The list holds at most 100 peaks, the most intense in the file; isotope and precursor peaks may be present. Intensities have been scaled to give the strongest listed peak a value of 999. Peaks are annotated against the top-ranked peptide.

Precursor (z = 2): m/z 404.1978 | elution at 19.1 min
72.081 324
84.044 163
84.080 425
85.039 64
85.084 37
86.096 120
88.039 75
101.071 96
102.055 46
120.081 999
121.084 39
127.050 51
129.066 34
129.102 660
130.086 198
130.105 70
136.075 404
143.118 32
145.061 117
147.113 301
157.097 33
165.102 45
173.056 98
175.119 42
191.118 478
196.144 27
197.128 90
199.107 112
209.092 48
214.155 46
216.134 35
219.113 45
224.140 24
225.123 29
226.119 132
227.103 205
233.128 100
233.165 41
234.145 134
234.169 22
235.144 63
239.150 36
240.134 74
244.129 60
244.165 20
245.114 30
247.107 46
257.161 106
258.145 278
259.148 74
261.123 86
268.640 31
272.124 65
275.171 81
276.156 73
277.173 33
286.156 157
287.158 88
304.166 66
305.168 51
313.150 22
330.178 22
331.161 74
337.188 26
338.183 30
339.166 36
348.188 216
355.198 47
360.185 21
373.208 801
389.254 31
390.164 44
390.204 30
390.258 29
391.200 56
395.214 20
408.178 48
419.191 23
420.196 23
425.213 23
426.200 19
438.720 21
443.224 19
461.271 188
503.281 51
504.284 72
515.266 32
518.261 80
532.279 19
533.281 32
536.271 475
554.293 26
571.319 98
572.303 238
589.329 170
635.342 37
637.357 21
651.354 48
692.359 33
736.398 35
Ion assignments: y1 = 147.11 | y2 = 276.16 | y3 = 373.21 | y4 = 536.27 | y4²⁺ = 268.64 | y5 = 635.34 | y6 = 692.36 | b2 = 173.06 | b3 = 272.12 | y1-H2O = 129.10 | y1-NH3 = 130.09 | y2-H2O = 258.15 | y3-H2O = 355.20 | y4-H2O = 518.26 | a1 = 88.04 | a2 = 145.06 | a3 = 244.13 | internal-YPE = 390.16 | immonium V = 72.08 | immonium E-H2O = 84.04 | immonium K-NH3 = 84.08 | immonium E = 102.06 | immonium Y = 136.08 | immonium K-NH3 iso1 = 85.08 | y1-H2O iso1 = 130.11 | y2-H2O iso1 = 259.15
ID: DGVYPEK
Probability: 99%
Molecular formula: C36H54N8O13; Calculated mass: 806.3810 Da; Bonds covered: 6 of 6; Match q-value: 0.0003

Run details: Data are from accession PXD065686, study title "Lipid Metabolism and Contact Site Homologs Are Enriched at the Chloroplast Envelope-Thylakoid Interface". Species of origin: Lathyrus oleraceus. For digestion, trypsin was used. Which instrument? Orbitrap Eclipse.